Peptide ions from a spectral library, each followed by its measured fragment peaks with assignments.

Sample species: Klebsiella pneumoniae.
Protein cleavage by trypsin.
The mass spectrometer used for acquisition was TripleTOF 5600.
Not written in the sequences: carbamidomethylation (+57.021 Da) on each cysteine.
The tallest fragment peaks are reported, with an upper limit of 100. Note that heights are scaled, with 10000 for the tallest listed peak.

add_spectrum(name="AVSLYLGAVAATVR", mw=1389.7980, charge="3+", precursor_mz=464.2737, masses=[136.0759, 143.1181, 149.0236, 149.0449, 158.0927, 167.0555, 168.0560, 169.0524, 171.1136, 171.1379, 173.1286, 175.1190, 201.1229, 223.0642, 224.0643, 225.0423, 225.0620, 227.0417, 249.1596, 274.1866, 299.0617, 300.0625, 341.0182, 343.0169, 344.9958, 359.0289, 361.0267, 364.1875, 375.2347, 429.0907, 430.0879, 431.0867, 432.0837, 446.2734, 459.2624, 516.2832, 517.3100, 616.3799, 744.4350, 857.5146], heights=[1177, 1467, 158, 331, 130, 1418, 427, 462, 504, 1296, 553, 546, 535, 945, 160, 435, 225, 127, 266, 107, 156, 309, 118, 560, 303, 2416, 10000, 147, 275, 335, 304, 1921, 525, 807, 141, 124, 1644, 341, 680, 156], annotation=["Imm-Y", "a2", "", "", "y1-NH3", "", "", "", "b2", "", "", "y1", "", "", "", "", "", "", "", "y2", "", "", "", "", "", "", "", "SLY internal", "y3", "", "", "", "", "y4", "", "b5-H2O", "y5", "y6", "y8", "y9"])
Chance of being right: 0.99

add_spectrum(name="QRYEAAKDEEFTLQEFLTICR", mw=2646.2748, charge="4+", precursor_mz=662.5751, masses=[84.0443, 84.0788, 86.0952, 110.0687, 120.0794, 129.1048, 136.0591, 136.0793, 175.1169, 187.1467, 195.1130, 199.1079, 201.1246, 212.1078, 213.1061, 215.1303, 217.0863, 227.1158, 228.1151, 233.1644, 240.1003, 241.0789, 245.0830, 249.1230, 256.0751, 258.1055, 259.1137, 261.1270, 268.1399, 275.1128, 283.0991, 284.1449, 285.1701, 286.1168, 297.1456, 300.1245, 301.1339, 305.1539, 312.1605, 318.1155, 318.1346, 330.0606, 335.1443, 342.1400, 355.1364, 359.1111, 371.1930, 373.1208, 404.2106, 407.1587, 410.0402, 414.1846, 428.0252, 431.2088, 448.2236, 455.2387, 457.2176, 468.2804, 503.2238, 505.2523, 508.0138, 515.2188, 520.2084, 528.2288, 532.2622, 533.2531, 543.2502, 549.2680, 549.2897, 550.2811, 560.2497, 577.2798, 580.3161, 608.3126, 644.3530, 645.3549, 648.3087, 649.3326, 691.3549, 700.2873, 718.3336, 719.3316, 719.3643, 720.3155, 736.3737, 736.4120, 738.3722, 809.4478, 809.4808, 810.4272, 843.4952, 847.4434, 938.4473, 938.4938, 945.4677, 947.4591, 962.4594, 1054.4723, 1066.5382, 1518.7822], heights=[5435, 3281, 10000, 2238, 9316, 3196, 3528, 3196, 4475, 4097, 1918, 2249, 2238, 2330, 1770, 2876, 2732, 1685, 1924, 2820, 1918, 3840, 2238, 2883, 1687, 2238, 1918, 2238, 2876, 2238, 1604, 1604, 3840, 2009, 1450, 1371, 1598, 1702, 1371, 3835, 2238, 2238, 4795, 2090, 1604, 1371, 1685, 1918, 1929, 1858, 2003, 2323, 1604, 2563, 4241, 1604, 1622, 1537, 1857, 2412, 2969, 1610, 1770, 1604, 1918, 1450, 2255, 4202, 5161, 5117, 2327, 6162, 1462, 1604, 1450, 1692, 3516, 2238, 4475, 1371, 1371, 3835, 5522, 1610, 6162, 1918, 1604, 4155, 1598, 1918, 2003, 2573, 1598, 4880, 2244, 1371, 4800, 1924, 1924, 2009], annotation=["Imm-E-H2O", "", "Imm-L/I", "", "Imm-F", "", "", "", "y1", "", "", "", "", "", "", "", "", "", "", "", "", "", "", "", "", "", "", "", "b2-NH3", "", "", "", "b2", "", "", "", "", "", "", "", "", "", "y2", "", "", "", "LQE internal", "", "", "", "", "", "", "b3-NH3", "b3", "", "", "", "", "", "", "", "", "", "y4-NH3", "", "", "", "y4", "", "b4-NH3", "b4", "", "", "y5-H2O", "", "b5", "", "", "", "", "", "", "", "", "", "", "y6", "", "", "", "b7", "", "y7", "", "", "b8", "", "y8", ""])
Chance of being right: 0.99